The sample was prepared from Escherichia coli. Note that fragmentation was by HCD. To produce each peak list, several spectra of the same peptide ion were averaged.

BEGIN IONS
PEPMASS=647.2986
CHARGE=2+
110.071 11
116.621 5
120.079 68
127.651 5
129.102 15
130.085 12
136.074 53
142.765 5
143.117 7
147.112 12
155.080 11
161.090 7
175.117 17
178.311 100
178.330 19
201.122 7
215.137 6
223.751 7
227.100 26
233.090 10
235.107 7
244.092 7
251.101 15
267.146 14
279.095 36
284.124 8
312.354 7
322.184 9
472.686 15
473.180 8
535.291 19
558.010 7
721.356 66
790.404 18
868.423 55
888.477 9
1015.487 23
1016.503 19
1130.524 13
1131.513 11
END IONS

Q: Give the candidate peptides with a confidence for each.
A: YDFFGENVFR 0.99

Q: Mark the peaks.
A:
- 120.08: immonium F
- 136.07: immonium Y
- 175.12: y1
- 244.09: int(EN)
- 251.10: a2
- 279.10: b2
- 322.18: y2
- 535.29: y4
- 721.36: y6
- 868.42: y7
- 1015.49: y8
- 1016.50: y8 M+1
- 1130.52: y9
- 1131.51: y9 M+1

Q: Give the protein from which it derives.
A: Constitutive ornithine decarboxylase (speC, P21169), residues 139 to 148.

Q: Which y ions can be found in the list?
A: y1, y2, y4, y6, y7, y8 and y9.

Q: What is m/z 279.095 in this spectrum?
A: m/z 279.095 = b2; the first 2 residues (YD), charge 1+.

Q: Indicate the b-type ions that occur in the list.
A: b2.